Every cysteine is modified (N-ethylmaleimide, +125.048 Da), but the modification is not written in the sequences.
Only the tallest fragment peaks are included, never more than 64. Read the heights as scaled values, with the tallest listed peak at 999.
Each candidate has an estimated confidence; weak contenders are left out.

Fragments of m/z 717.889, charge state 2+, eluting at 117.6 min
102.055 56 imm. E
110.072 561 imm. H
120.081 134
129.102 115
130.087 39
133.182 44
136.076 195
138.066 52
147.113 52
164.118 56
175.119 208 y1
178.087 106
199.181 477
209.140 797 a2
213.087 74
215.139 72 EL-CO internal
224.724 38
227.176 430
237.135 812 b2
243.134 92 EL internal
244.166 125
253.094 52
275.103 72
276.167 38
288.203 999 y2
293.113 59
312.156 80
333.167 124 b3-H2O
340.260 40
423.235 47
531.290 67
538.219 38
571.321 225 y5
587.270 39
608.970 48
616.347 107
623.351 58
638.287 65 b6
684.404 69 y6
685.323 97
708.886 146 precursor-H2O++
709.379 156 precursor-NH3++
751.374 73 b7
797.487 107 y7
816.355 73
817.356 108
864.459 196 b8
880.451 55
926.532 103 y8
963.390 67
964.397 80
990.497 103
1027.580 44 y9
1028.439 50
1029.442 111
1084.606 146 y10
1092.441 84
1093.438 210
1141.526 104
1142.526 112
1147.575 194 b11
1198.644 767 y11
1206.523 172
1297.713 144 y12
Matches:
  HVNGTELLPADLR (prob. 99%)
PTMs: none
Cleavages seen: 10 of 12
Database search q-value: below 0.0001
Neutral mass: 1433.763 Da
Order not shown by the fragments: P9-D11
Likely also present: LLIEM[Oxidation]TENCPK (2+), giving y1 147.113, b2 227.176, y2 244.166, b3 340.260, y6 816.355, y7 963.390, y8 1092.441

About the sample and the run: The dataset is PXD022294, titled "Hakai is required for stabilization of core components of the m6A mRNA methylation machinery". Taxon: Drosophila melanogaster. Enzyme: trypsin. Setup: Q Exactive Plus, HCD.